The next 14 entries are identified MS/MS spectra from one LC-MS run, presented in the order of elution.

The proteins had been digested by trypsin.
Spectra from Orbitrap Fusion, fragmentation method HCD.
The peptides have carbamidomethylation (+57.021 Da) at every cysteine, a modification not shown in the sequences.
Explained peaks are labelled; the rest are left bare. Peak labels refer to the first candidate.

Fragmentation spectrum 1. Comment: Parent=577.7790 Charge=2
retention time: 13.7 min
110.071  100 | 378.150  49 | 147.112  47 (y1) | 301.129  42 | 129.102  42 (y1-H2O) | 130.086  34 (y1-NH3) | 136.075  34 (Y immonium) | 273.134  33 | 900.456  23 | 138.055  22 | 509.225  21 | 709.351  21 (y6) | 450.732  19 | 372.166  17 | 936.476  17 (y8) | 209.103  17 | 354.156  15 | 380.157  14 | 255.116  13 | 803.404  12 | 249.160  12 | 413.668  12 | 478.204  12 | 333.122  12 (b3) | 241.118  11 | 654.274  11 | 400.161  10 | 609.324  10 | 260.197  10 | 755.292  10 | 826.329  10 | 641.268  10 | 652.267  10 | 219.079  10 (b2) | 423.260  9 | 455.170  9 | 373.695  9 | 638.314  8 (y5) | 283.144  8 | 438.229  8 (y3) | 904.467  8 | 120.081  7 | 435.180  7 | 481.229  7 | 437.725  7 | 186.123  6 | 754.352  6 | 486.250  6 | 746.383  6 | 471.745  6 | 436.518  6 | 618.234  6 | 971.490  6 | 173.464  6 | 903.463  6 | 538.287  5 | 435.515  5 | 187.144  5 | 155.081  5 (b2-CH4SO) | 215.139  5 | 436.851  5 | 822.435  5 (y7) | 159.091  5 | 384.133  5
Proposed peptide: AM[+15.9949]NLAAEQYK
Est. probability: 0.99

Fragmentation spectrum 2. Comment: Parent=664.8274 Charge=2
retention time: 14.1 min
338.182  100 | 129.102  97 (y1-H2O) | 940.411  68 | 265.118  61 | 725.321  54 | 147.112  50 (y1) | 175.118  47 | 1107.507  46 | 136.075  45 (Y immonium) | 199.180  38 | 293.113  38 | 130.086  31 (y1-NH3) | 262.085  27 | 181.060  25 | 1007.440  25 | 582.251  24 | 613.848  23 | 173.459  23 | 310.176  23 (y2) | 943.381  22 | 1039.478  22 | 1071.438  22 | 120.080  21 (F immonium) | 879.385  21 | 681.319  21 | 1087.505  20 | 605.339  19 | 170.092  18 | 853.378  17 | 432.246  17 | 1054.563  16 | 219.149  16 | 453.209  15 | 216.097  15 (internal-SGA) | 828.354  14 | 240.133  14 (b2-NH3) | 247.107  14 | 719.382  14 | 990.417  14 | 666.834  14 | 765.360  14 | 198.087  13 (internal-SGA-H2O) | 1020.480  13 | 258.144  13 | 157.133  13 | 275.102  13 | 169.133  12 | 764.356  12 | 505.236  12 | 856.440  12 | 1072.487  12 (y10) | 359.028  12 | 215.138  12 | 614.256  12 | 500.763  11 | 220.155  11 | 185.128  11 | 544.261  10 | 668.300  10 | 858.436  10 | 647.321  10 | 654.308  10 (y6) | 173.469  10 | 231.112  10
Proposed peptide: KQVDGFSGAEYK
Est. probability: 0.90

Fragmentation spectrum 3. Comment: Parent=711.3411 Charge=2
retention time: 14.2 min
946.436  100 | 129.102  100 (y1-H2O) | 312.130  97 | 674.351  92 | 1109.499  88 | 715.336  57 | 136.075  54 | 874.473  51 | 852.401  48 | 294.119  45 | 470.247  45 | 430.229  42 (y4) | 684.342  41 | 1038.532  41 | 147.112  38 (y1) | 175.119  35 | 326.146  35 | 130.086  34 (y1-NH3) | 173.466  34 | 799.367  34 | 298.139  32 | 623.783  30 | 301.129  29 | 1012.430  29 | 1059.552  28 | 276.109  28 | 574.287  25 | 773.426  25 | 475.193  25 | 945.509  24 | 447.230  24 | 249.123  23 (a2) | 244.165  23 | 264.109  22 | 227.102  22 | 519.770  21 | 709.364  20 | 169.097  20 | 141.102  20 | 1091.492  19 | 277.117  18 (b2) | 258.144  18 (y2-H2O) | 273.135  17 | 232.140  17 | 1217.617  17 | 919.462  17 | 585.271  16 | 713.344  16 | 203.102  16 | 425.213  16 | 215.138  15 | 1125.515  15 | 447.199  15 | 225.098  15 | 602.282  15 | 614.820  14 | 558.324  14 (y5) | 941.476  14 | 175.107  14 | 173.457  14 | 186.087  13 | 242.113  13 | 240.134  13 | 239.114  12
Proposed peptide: FECADAGIKPGEK
Est. probability: 0.90

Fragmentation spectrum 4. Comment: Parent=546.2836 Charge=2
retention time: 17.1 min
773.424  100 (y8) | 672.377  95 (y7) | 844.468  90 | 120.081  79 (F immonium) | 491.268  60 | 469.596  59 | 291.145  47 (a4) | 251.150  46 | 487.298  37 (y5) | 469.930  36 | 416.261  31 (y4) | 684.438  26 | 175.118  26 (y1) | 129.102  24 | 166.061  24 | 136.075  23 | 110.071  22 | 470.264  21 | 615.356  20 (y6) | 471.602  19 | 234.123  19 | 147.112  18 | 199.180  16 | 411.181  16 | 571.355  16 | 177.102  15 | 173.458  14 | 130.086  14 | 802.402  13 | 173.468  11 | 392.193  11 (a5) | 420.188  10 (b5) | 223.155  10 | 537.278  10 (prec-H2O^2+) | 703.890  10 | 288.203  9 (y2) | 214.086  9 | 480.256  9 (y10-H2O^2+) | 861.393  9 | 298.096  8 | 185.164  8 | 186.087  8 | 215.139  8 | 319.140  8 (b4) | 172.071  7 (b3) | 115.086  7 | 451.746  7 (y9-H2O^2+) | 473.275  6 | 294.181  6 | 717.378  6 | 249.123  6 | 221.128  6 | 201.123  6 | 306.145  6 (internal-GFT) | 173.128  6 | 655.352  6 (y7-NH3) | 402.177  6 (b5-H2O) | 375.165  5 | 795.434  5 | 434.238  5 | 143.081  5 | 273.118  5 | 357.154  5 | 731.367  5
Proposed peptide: GGGFTGQAGAIR
Est. probability: 0.99

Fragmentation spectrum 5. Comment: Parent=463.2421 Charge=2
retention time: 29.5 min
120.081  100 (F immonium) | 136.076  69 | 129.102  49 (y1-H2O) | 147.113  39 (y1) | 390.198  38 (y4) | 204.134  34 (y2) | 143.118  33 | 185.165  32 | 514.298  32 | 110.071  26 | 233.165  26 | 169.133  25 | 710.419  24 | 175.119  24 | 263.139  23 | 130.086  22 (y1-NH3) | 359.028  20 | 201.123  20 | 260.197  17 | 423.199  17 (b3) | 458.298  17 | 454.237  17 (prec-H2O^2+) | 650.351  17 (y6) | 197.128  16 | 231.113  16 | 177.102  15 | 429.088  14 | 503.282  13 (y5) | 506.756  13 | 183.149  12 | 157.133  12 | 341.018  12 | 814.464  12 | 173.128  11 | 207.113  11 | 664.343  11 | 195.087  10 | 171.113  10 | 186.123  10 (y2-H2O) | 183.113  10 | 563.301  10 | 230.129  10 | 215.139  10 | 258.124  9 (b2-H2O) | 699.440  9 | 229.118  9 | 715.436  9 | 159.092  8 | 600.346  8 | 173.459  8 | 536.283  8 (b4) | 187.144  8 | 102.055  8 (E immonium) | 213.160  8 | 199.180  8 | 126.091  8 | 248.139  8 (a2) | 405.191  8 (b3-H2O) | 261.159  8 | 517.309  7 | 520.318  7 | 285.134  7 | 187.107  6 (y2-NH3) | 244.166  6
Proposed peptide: QFFIGEGK
Est. probability: 0.99

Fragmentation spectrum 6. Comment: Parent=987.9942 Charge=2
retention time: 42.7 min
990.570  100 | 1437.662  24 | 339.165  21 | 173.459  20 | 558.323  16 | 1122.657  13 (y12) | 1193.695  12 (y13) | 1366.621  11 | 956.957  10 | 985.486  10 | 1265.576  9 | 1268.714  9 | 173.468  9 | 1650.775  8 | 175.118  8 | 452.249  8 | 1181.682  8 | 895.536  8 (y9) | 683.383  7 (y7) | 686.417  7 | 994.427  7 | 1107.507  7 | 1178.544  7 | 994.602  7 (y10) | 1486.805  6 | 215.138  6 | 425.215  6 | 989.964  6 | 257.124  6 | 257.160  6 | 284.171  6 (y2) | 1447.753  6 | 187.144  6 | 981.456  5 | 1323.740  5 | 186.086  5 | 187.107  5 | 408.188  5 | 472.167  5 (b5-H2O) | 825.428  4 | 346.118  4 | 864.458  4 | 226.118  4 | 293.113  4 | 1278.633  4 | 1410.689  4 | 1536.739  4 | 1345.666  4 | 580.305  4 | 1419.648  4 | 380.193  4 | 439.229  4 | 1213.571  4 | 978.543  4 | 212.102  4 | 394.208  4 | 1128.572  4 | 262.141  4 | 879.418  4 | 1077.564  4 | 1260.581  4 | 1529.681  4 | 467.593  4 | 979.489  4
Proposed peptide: TDSGEYEAGAVVIATGAVHK
Est. probability: 0.90

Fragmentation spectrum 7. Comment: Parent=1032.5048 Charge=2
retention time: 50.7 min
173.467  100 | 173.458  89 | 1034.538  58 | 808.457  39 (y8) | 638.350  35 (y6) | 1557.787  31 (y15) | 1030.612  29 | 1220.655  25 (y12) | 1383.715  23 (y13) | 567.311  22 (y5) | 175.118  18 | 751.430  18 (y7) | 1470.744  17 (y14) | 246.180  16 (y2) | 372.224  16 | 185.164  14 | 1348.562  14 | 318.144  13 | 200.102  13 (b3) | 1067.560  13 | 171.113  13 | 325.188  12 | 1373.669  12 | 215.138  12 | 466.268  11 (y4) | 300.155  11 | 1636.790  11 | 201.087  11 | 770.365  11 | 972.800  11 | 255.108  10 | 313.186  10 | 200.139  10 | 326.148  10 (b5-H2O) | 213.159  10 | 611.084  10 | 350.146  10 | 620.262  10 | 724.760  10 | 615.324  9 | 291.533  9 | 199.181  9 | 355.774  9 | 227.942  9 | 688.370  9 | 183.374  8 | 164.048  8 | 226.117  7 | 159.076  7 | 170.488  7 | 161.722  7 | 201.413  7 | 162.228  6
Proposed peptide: GAASGYSSYGNQIGLATGYVK
Est. probability: 0.99

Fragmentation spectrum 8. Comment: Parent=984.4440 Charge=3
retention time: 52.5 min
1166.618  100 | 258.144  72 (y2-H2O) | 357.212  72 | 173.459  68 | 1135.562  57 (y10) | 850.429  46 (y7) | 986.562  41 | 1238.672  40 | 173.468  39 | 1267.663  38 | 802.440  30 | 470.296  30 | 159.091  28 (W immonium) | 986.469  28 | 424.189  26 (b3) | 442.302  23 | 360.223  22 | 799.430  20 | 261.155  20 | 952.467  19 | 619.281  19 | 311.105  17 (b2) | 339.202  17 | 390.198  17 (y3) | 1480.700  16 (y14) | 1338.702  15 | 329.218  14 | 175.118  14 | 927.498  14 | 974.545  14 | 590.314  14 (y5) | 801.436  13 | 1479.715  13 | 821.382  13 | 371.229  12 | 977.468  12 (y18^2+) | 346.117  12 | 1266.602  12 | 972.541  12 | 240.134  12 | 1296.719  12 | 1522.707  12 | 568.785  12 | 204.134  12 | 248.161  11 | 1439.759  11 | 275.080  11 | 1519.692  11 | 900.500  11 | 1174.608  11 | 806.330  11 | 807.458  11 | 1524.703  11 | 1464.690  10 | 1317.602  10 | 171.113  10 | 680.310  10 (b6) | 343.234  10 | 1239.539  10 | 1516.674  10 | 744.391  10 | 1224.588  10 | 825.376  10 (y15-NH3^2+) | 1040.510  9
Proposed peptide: M[+15.9949]YIANATGCSSIWGNSSPSTPYTVNEK
Est. probability: 0.90

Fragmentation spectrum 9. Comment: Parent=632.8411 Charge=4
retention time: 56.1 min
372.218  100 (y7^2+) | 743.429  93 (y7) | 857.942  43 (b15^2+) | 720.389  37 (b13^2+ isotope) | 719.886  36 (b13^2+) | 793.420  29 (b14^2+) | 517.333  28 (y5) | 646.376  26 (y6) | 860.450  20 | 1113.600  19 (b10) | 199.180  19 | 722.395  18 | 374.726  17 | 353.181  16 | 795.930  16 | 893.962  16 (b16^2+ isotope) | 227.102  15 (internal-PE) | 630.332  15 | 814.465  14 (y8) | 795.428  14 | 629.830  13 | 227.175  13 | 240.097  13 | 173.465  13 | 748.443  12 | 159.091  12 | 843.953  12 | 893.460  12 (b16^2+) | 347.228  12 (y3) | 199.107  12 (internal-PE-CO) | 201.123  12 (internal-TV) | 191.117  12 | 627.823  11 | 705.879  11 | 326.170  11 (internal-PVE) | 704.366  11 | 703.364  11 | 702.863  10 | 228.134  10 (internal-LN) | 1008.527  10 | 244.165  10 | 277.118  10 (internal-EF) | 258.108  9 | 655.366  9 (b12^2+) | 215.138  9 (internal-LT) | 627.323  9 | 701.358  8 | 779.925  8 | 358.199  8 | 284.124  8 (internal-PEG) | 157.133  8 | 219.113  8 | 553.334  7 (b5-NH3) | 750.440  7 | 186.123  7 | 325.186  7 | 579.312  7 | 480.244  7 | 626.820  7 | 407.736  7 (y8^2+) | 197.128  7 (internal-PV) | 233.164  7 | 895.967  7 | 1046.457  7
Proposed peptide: KLTLNVGYSHPVEFEAPEGITVK
Est. probability: 0.90

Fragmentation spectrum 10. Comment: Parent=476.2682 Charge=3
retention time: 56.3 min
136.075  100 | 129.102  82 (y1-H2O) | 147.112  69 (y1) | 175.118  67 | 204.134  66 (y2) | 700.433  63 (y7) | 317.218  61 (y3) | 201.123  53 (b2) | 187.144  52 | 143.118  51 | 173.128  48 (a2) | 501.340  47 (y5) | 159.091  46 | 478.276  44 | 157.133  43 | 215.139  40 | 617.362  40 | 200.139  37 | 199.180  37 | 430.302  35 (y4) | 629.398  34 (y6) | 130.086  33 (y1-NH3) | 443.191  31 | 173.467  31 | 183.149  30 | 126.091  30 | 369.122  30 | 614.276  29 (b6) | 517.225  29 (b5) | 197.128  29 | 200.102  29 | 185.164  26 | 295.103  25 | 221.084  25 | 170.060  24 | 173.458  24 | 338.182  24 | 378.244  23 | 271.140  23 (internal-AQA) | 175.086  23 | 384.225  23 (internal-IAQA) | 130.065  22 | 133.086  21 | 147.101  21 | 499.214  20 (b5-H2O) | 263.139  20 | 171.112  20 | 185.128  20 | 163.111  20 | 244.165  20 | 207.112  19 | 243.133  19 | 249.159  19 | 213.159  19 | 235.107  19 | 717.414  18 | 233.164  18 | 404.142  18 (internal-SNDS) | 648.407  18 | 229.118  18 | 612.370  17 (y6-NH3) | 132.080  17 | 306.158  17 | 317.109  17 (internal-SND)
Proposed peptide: ISNDSPIAQALLGK
Est. probability: 0.98

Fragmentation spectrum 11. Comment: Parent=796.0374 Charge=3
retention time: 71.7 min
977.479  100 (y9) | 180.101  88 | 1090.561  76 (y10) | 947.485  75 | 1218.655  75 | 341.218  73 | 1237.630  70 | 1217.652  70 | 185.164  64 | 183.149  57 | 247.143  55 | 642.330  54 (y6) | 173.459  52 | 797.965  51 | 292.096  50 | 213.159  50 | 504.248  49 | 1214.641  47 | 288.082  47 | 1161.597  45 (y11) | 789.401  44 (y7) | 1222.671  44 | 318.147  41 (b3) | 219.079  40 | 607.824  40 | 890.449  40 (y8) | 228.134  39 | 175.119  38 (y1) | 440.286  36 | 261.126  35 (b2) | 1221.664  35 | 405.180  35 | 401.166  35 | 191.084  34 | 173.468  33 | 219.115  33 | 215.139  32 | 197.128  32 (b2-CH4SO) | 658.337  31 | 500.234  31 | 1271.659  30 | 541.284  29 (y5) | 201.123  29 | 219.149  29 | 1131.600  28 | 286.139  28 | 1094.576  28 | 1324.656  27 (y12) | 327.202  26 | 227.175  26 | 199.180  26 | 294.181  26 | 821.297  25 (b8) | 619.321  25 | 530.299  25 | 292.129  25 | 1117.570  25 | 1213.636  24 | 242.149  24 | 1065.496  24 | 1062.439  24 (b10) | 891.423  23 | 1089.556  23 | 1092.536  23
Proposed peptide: LM[+15.9949]GADDSDIQYALSTFTGATHR
Est. probability: 0.99

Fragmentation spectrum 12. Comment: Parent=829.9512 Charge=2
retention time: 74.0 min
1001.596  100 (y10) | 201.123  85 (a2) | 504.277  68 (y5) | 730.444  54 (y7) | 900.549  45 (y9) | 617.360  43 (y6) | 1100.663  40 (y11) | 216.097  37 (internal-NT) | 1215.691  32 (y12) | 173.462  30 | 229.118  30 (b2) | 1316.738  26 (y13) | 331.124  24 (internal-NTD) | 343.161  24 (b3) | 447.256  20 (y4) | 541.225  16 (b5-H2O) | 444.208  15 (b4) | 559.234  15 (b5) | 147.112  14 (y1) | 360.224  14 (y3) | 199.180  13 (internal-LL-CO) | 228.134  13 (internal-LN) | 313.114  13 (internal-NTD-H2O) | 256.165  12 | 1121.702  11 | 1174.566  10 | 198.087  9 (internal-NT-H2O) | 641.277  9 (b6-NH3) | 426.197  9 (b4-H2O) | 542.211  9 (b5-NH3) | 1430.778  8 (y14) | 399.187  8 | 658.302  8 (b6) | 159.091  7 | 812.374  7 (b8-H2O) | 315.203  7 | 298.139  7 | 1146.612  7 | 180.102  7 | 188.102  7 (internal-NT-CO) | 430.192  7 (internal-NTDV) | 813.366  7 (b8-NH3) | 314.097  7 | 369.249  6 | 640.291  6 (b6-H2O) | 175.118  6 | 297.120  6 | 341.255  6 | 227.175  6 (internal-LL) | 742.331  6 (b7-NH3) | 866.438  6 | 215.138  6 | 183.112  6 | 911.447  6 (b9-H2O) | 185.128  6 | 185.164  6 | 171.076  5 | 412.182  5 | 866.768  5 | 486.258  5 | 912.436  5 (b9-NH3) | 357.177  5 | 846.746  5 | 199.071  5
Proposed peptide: DLNTDVTAVLLGSNVK
Est. probability: 0.99

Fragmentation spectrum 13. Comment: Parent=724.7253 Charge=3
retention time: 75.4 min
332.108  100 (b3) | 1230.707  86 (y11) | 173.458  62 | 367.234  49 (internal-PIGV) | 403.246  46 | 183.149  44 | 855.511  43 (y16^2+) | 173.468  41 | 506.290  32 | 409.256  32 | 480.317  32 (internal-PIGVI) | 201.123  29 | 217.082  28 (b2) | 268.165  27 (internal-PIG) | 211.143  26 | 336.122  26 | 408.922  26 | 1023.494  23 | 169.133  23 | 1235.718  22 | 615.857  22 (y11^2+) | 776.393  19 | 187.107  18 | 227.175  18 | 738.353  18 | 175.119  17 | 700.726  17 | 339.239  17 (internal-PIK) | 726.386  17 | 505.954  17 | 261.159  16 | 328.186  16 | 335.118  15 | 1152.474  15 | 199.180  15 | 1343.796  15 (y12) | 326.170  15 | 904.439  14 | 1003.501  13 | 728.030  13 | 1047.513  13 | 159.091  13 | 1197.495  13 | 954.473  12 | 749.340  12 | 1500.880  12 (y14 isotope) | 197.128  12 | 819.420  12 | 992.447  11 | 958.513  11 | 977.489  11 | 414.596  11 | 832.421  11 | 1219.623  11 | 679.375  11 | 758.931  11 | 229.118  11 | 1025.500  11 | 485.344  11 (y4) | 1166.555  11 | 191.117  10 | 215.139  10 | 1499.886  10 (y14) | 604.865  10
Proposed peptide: TDDMPIGVIPVDSLFSPIKK
Est. probability: 0.90

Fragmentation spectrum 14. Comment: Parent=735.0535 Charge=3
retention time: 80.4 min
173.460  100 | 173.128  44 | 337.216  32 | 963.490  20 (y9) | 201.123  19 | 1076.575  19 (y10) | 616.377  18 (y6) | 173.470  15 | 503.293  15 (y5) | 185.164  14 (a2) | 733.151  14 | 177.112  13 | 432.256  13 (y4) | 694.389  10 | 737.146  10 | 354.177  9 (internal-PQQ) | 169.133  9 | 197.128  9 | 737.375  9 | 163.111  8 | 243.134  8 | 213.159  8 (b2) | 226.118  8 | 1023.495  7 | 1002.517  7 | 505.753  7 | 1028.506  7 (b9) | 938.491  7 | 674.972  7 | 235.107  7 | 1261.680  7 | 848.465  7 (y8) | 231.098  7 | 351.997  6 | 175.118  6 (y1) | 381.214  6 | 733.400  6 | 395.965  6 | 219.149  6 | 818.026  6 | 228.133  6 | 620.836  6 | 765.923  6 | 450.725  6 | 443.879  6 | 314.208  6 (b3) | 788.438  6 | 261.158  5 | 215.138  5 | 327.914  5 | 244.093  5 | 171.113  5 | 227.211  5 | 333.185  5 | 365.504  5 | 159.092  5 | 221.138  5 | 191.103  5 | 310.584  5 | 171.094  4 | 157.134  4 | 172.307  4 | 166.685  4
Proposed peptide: VLTEMTPQQVIDTMLASGLR
Est. probability: 0.99